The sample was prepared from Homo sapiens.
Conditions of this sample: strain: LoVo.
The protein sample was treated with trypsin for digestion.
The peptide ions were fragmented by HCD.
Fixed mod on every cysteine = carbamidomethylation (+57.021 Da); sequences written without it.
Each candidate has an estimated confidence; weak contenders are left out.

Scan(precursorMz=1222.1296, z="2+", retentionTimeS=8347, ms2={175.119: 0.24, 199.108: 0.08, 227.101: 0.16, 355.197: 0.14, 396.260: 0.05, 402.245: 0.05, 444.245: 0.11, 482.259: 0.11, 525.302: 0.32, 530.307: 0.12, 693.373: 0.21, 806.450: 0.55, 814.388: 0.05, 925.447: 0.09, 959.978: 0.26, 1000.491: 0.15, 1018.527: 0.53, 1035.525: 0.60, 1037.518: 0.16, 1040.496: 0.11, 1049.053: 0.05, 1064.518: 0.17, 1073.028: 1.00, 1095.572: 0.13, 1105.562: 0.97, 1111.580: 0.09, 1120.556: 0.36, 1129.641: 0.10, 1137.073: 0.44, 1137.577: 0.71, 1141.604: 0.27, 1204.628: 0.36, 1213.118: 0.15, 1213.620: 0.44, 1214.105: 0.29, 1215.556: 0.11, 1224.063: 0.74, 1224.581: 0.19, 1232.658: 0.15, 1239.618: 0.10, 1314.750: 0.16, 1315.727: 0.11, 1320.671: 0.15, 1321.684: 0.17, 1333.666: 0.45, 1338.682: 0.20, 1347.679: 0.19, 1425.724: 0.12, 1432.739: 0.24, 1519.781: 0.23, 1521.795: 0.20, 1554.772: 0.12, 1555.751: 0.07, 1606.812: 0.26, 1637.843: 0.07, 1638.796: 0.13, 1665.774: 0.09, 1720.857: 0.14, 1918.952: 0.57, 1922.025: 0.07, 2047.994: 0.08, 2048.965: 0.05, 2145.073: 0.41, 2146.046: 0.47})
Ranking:
1. AVKPEPTNSSVEVSPDIYQQVR, probability 0.99
Molecular formula: C106H171N29O37
Monoisotopic mass: 2442.2391 Da
Precursor error: +2.3 ppm
From protein: DNA-binding protein SATB2 (SATB2, Q9UPW6)
Marked peaks: [(1073.028, "y19²⁺"), (1105.562, "y9"), (1137.577, "y20²⁺+i"), (1918.952, "y17"), (806.450, "y6"), (1018.527, "y8"), (1333.666, "y11"), (1137.073, "y20²⁺"), (1213.620, "p-NH3²⁺"), (2145.073, "y19"), (1204.628, "y10"), (525.302, "b5"), (959.978, "y17²⁺"), (1606.812, "y14"), (1432.739, "y12"), (175.119, "y1"), (1519.781, "y13"), (693.373, "y5"), (1338.682, "b13"), (1321.684, "b13-H2O+i"), (1064.518, "y19-NH3²⁺"), (227.101, "internal PE"), (1320.671, "b13-H2O"), (1213.118, "p-H2O²⁺"), (355.197, "internal KPE"), (1720.857, "y15"), (530.307, "y4"), (1425.724, "b14"), (1239.618, "b12"), (199.108, "internal PT"), (2047.994, "y18"), (402.245, "y3"), (396.260, "b4")]